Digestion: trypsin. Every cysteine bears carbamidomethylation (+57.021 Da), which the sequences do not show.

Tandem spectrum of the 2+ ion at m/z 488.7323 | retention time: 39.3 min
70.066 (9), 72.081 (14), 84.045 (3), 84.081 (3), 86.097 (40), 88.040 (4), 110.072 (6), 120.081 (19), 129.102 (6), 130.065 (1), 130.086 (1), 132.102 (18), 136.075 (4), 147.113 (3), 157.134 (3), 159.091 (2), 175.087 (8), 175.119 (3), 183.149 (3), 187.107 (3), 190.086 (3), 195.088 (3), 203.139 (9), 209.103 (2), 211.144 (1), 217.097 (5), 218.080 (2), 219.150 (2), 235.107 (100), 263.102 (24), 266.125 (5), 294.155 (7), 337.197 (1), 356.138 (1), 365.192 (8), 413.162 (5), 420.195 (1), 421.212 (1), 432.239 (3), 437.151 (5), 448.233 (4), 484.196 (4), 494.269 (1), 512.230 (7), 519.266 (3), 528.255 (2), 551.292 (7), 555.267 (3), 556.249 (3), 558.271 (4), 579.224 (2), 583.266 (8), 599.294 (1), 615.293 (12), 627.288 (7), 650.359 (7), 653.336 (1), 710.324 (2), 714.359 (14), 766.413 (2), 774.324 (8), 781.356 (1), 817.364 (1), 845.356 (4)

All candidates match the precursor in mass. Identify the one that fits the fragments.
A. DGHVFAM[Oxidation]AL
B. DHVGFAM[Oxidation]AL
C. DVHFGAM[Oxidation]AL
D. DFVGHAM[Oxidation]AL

Best fit: D
How many b and y ions does each candidate match? 7 for A, 7 for B, 7 for C and 11 for D.

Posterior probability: 99%
What each peak is:
132.10 → y1
203.14 → y2
421.21 → y4
558.27 → y5
615.29 → y6
714.36 → y7
263.10 → b2
556.25 → b5
627.29 → b6
774.32 → b7
845.36 → b8
494.27 → y5-64
551.29 → y6-64
650.36 → y7-64
710.32 → b7-64
88.04 → a1
235.11 → a2
528.26 → a5
599.29 → a6
817.36 → a8
195.09 → int(GH)
209.10 → int(HA)
266.13 → int(GHA)
294.16 → int(VGH)
356.14 → int(HAM[Oxidation])
365.19 → int(VGHA)
413.16 → int(GHAM[Oxidation])
72.08 → imm(V)
86.10 → imm(L/I)
110.07 → imm(H)
120.08 → imm(F)